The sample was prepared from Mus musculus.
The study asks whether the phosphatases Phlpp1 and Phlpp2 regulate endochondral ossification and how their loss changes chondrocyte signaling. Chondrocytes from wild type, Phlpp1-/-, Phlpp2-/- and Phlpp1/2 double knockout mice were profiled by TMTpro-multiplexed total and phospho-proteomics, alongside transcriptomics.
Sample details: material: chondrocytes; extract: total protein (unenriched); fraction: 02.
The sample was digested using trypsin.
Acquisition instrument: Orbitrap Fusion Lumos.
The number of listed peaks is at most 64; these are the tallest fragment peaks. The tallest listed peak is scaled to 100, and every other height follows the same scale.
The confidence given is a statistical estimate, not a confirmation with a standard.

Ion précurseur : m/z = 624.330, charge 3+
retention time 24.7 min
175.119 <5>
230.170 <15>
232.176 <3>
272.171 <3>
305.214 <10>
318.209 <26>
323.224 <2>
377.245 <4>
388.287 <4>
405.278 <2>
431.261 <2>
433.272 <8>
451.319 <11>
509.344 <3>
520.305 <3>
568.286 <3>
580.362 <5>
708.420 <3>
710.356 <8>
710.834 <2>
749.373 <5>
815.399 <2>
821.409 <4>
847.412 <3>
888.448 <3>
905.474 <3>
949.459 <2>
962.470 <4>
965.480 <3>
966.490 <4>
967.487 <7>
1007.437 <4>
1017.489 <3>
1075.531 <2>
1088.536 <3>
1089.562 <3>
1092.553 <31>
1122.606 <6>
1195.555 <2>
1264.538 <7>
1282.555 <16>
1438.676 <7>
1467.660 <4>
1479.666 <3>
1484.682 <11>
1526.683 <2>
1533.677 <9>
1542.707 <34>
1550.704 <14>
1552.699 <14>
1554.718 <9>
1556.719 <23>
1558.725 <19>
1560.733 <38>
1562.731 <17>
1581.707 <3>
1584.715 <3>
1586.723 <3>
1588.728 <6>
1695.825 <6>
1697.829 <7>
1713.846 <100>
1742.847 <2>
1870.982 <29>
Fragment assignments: y1+ (451.319) | y2+ (580.362) | y3+ (708.420) | y6+ (1122.606) | b1+ (433.272) | b2+ (520.305) | b5+ (749.373) | b6+ (905.474) | b10++ (710.834) | b6-NH3+ (888.448) | b7-NH3+ (1017.489) | a1+ (405.278) | prec+ (1870.982) | cleaved tag (305.214)
Rank 1: [TMTpro]-QSGGDREEQEK[TMTpro]
Assignment confidence: 90%
Formula: C64[13C]14H129N19[15N]4O29; Monoisotopic mass: 1869.9678 Da; Share of listed intensity explained: 15%; Cleavages seen: 7 of 10; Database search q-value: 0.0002; From protein: Transcription termination factor 2 (Ttf2, Q5NC05); Organism: Mus musculus; Neutral mass: 1869.968 Da